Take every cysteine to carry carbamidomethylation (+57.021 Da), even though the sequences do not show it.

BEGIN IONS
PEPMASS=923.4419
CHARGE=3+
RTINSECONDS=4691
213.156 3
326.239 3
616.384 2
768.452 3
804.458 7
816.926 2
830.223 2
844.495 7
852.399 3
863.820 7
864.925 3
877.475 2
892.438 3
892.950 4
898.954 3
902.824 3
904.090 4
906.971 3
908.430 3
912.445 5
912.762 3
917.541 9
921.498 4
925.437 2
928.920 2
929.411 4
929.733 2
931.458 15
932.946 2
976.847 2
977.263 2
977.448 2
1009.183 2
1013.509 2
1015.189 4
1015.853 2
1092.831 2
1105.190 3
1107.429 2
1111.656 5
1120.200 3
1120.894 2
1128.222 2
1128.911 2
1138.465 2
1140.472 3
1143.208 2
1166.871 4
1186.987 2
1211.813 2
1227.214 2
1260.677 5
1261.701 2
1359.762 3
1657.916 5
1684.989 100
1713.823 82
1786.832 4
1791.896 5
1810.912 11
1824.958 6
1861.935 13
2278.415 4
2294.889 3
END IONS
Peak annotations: 852.399 is y7; 1786.832 is b17-NH3
Sequences that fit:
- GIVTDGIEVVNPEDFSMIYVCGPEK	60%
Measured neutral mass: 2767.304 Da

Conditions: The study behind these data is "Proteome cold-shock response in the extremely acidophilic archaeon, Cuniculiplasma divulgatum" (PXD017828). Derived from Cuniculiplasma divulgatum. Protein digestion was performed with trypsin.